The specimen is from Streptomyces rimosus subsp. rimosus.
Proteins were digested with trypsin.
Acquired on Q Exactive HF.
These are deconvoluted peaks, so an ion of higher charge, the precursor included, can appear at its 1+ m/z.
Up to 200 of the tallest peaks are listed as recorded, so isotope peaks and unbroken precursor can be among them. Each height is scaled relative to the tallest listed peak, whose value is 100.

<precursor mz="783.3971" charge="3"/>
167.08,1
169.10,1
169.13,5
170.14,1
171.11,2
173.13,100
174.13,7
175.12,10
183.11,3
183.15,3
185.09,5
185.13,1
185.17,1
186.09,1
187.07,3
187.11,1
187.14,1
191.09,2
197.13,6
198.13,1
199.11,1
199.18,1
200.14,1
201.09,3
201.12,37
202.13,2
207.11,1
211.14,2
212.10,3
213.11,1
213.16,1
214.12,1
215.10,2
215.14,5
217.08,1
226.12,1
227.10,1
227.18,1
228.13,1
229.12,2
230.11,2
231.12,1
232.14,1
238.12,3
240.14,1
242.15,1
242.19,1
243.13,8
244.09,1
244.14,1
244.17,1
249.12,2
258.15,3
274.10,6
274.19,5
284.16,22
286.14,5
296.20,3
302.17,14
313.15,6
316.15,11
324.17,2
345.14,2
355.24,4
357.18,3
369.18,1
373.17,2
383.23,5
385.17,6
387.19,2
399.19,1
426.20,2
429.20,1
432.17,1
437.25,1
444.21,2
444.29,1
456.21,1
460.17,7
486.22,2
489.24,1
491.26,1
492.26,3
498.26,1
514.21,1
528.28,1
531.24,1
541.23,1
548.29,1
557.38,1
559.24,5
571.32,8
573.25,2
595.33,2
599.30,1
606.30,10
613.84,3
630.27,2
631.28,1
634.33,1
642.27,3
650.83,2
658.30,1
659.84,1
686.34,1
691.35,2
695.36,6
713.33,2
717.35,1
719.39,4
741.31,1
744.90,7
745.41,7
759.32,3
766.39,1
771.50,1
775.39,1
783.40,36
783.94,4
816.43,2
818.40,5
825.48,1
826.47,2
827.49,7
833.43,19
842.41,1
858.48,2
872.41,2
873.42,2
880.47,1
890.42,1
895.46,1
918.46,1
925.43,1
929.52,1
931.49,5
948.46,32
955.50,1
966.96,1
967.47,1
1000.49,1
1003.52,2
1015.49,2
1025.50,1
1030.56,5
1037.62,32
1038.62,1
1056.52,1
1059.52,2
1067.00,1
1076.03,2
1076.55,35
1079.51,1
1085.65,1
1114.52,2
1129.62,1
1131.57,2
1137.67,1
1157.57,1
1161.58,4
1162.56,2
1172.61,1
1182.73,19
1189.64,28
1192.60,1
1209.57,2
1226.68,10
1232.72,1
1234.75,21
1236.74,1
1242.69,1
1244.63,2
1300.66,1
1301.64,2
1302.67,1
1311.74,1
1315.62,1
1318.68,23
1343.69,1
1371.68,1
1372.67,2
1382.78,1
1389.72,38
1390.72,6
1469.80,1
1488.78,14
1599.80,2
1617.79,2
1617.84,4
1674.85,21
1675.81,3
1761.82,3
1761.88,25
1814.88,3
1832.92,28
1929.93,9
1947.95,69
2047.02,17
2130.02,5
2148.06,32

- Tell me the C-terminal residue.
  Arginine, symbol R.

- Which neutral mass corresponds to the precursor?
  Evaluating 3 × (m/z − 1.00728) gives 2347.169 Da.

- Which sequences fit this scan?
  {"SITVDASGEVAELKDNINSMVR": 0.99}

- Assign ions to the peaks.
  171.11 = internal-VA, 173.13 = a2, 174.13 = a2 13C, 175.12 = y1, 183.11 = b2-H2O, 187.07 = internal-DA, 187.11 = internal-VD-CO, 187.14 = internal-IT-CO, 197.13 = internal-IT-H2O, 198.13 = internal-IT-H2O 13C, 200.14 = internal-NI-CO, 201.09 = internal-AE, 201.12 = b2, 202.13 = b2 13C, 215.10 = internal-VD, 215.14 = internal-IT, 228.13 = internal-NI, 229.12 = internal-EV, 231.12 = internal-MV, 238.12 = y4-NH3²⁺, 242.19 = internal-LK, 243.13 = internal-EL, 244.14 = internal-EL 13C, 274.10 = internal-DAS, 274.19 = y2, 284.16 = b3-H2O, 286.14 = internal-VDA, 302.17 = b3, 316.15 = internal-TVD, 345.14 = internal-ASGE, 357.18 = internal-GEVA, 373.17 = internal-VDAS, 383.23 = b4-H2O, 387.19 = internal-TVDA, 429.20 = internal-EVAE, 492.26 = y4, 498.26 = b5-H2O, 595.33 = y10²⁺, 606.30 = y5, 659.84 = y11²⁺, 695.36 = y12²⁺, 719.39 = y6, 744.90 = y13²⁺, 783.40 = precursor³⁺, 833.43 = y7, 948.46 = y8, 1015.49 = y19-NH3²⁺, 1059.52 = y9-NH3, 1076.55 = y9, 1172.61 = y10-NH3, 1189.64 = y10, 1300.66 = y11-H2O, 1318.68 = y11, 1389.72 = y12, 1390.72 = y12 13C, 1488.78 = y13, 1617.84 = y14, 1674.85 = y15, 1761.88 = y16, 1832.92 = y17, 1929.93 = y18-H2O, 1947.95 = y18, 2047.02 = y19, 2148.06 = y20

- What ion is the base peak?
  The ion a2 gives the peak at m/z 173.13; it corresponds to the first 2 residues (SI), charge 1+, minus CO.

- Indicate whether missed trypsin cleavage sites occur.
  1 left uncut: after K14.